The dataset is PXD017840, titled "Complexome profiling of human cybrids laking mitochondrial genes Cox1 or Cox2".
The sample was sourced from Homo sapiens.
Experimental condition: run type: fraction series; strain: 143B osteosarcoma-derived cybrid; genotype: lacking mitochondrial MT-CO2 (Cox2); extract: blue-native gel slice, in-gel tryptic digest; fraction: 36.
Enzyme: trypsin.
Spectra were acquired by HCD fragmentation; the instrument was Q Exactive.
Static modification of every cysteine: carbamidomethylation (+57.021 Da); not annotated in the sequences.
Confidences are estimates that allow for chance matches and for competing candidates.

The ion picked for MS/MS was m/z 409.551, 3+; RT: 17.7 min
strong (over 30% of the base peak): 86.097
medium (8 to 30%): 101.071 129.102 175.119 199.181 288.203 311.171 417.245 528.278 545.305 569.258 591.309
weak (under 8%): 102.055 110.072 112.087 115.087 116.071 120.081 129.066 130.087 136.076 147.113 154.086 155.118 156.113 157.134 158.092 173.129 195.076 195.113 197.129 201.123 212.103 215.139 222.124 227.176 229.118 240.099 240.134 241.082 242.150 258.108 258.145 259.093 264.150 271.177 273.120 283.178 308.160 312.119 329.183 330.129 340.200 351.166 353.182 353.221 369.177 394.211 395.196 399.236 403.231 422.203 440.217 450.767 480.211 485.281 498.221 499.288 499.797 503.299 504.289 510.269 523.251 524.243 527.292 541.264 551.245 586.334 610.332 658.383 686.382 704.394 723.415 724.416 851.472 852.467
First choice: [Gln->pyro-Glu]-QLQESLQIER, leaning; [Gln->pyro-Glu]-QLQESLQEIR, doubtful
Precursor neutral mass: 1225.631 Da
Fragment assignments for the leading candidate: 86.097: imm(L/I), 101.071: imm(Q), 102.055: imm(E), 112.087: imm(R-17), 158.092: y1-17, 173.129: int(SL-28), 175.119: y1, 197.129: a2, 201.123: int(SL), 240.099: int(QE-18), 242.150: int(LQ), 258.108: int(QE), 264.150: y4-18^2+, 311.171: int(SLQ-18), 329.183: int(SLQ), 353.182: b3, 399.236: y3-18, 417.245: y3, 527.292: y4-18, 528.278: y4-17, 541.264: a5, 545.305: y4, 551.245: b5-18, 569.258: b5, 658.383: y5